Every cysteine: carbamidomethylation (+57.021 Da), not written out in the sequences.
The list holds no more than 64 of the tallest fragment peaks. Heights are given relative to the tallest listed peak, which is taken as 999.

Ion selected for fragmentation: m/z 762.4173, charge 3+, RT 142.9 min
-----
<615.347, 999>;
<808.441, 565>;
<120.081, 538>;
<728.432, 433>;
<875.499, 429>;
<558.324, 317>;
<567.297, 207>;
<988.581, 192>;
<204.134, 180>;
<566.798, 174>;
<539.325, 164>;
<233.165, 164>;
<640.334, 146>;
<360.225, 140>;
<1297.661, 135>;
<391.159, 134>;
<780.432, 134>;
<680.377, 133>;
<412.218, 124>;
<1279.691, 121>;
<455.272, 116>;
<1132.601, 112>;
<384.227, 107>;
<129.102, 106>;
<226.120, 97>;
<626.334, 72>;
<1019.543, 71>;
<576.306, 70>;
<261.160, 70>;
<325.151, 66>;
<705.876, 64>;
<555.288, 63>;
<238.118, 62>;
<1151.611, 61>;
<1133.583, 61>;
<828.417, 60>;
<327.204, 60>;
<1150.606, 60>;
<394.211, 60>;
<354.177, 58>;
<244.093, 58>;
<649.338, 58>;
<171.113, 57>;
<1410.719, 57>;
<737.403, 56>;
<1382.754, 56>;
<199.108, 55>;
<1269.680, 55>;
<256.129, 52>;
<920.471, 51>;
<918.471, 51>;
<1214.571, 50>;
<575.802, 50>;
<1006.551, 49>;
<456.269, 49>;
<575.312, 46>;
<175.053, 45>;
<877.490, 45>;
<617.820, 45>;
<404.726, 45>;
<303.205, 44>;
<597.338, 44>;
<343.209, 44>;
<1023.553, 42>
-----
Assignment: AGLGRPQQPTGSFLFLGPTGVGK (0.99)
Mods: none
Molecular formula: C104H165N29O29
Cleavages seen: 13 of 22
Precursor neutral mass: 2284.230 Da
Stretches of unproven order: A1-R5, P6-Q7, P9-T10, G11-S12, P18-T19, G22-K23
Marked peaks:
120.081,immonium F
129.102,y(1)-H2O
171.113,internal GL
199.108,internal PT
204.134,y(2)
226.120,internal PQ
233.165,internal FL-CO
238.118,internal PTG-H2O
256.129,internal PTG
261.160,internal FL
303.205,y(3)
354.177,internal PQQ
360.225,y(4)
404.726,b(8)²⁺
412.218,internal PTGVG
455.272,b(5)
558.324,y(6)
566.798,b(12)-H2O²⁺
567.297,b(12)-NH3²⁺
575.802,b(12)²⁺
576.306,b(12)²⁺ M+1
597.338,y(7)-H2O
615.347,y(7)
640.334,b(13)-H2O²⁺
649.338,b(13)²⁺
680.377,b(7)
705.876,b(14)²⁺
728.432,y(8)
808.441,b(8)
875.499,y(9)
988.581,y(10)
1006.551,b(10)
1132.601,b(12)-H2O
1133.583,b(12)-NH3
1150.606,b(12)
1151.611,b(12) M+1
1279.691,y(13)
1297.661,b(13)

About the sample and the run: Protease: trypsin. For these measurements the instrument was Q Exactive.